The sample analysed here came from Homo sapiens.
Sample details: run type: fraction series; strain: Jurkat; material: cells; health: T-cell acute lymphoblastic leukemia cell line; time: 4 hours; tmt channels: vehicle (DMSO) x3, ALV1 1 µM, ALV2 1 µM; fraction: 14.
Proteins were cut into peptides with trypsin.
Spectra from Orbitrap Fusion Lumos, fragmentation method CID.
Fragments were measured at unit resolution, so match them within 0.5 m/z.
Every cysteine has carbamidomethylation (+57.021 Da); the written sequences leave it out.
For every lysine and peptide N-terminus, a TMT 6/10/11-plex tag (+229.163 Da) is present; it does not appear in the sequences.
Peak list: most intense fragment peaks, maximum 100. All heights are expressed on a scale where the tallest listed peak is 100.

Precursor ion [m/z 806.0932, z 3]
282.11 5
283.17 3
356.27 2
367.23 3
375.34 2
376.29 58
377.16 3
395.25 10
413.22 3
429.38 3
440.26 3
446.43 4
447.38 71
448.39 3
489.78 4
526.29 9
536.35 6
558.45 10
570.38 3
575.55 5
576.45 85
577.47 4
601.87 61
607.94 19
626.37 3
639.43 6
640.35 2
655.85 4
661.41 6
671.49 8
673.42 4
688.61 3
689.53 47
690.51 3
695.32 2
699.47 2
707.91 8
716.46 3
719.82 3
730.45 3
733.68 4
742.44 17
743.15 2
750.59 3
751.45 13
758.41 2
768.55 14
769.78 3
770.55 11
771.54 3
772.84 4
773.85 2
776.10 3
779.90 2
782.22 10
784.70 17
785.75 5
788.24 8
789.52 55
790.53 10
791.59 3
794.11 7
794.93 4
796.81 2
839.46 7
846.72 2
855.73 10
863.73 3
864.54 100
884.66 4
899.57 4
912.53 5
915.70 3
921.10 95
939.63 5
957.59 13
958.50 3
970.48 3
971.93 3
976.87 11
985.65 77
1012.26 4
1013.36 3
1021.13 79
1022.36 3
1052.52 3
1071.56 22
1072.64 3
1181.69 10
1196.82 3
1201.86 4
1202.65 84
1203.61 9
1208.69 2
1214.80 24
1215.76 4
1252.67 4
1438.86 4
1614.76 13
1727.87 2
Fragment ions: y1 (376.29) | y1 iso1 (377.16) | b5(2+) (395.25) | y2-H2O (429.38) | y2 (447.38) | y2 iso1 (448.39) | y3-H2O (558.45) | y3 (576.45) | y3 iso1 (577.47) | b9(2+) (601.87) | y9(2+) (607.94) | b4 (661.41) | y4-H2O (671.49) | y10(2+) (673.42) | y4 (689.53) | y4 iso1 (690.51) | b11(2+) (707.91) | y11(2+) (730.45) | b12-H2O(2+) (742.44) | b12(2+) (751.45) | b5 (789.52) | b5 iso1 (790.53) | b14-H2O(2+) (855.73) | b14(2+) (864.54) | y6 (915.70) | b15(2+) (921.10) | b7 (957.59) | b7 iso1 (958.50) | b16-H2O(2+) (976.87) | b16(2+) (985.65) | b17(2+) (1021.13) | b8 (1071.56) | b8 iso1 (1072.64) | y9-H2O (1196.82) | b9 (1202.65) | b9 iso1 (1203.61) | y9 (1214.80) | y9 iso1 (1215.76) | b13 (1614.76) | b14 (1727.87)
Match: GQMDQPANMPDSILLEAK (confidence 99%)
Chemical formula: C98[13C]8H176N24[15N]2O33S2
Intensity explained: 80%
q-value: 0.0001
From protein: Pogo transposable element with ZNF domain (POGZ, Q7Z3K3)
Protein's organism: Homo sapiens
Precursor neutral mass: 2415.258 Da
Stretches of unproven order: G1-D4, P6-A7, P10-D11